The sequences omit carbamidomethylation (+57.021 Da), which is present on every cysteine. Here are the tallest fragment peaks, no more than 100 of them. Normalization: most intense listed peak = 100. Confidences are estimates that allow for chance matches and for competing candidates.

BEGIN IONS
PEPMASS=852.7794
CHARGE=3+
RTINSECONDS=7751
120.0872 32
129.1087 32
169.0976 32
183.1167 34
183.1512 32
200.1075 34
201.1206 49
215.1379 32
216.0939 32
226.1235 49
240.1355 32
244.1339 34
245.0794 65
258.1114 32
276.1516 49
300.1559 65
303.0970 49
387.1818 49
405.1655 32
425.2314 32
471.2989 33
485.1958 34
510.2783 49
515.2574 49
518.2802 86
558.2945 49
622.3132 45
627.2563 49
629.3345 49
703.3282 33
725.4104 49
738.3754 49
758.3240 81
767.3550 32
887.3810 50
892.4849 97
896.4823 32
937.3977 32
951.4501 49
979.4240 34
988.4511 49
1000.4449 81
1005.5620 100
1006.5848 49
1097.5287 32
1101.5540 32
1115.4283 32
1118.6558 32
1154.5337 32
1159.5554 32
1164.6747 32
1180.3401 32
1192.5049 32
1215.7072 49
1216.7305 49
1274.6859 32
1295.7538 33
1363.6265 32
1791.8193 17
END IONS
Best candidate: ELGLDDEDIIDLPILFQVLEEK
Conf.: 0.90
Mods: none
Molecular formula: C116H186N24O40
Theoretical neutral mass: 2555.3258 Da
Precursor mass error: -3.7 ppm
Matched intensity: 26%
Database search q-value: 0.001
Neutral mass: 2555.316 Da
Peaks accounted for: 276.1516 y2, 518.2802 y4, 892.4849 y7, 1005.5620 y8, 1118.6558 y9, 1215.7072 y10, 300.1559 b3, 1000.4449 b9, 387.1818 y3-H2O, 215.1379 a2, 471.2989 internal PILF

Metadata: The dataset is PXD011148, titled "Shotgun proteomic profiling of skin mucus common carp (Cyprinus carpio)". The sample was taken from Cyprinus carpio. Recorded for this sample: material: skin mucus; treatment: Ichthyophthirius multifiliis exposure by cohabitation; time: 9 days post-exposure; group: exposed 9 days. Protein digestion was performed with trypsin. Source instrument: TripleTOF 5600.